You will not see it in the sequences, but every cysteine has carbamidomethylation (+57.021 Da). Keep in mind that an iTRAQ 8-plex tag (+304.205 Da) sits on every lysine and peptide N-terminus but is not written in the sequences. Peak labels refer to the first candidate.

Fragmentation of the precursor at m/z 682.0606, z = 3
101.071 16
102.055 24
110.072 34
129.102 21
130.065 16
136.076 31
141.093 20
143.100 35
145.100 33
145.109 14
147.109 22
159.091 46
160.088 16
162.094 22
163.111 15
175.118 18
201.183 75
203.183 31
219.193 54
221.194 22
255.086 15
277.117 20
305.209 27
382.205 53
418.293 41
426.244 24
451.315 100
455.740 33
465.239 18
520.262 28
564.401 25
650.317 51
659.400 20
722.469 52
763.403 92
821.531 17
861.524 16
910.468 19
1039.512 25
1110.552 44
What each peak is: y1 +K (451.315), y2 +L (564.401), y4 +GT (722.469), y5 +V (821.531), b1 +C (465.239), b3 +AN (650.317), b4 +L (763.403), b5 +F (910.468), b6 +E (1039.512), b7 +A (1110.552), imm(E) (102.055), tag ion (305.209)
Candidate: CANLFEALVGTLK
Confidence: near certain, 99%
Modifications: only the fixed ones
Elemental formula: C78[13C]14H154N22[15N]2O25S
Share of listed intensity explained: 38%
Precursor neutral mass: 2043.160 Da

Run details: Organism of origin: Homo sapiens. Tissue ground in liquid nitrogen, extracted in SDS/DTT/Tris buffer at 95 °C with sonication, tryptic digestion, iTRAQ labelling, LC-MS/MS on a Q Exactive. The sample was digested using trypsin. Data acquired on Q Exactive.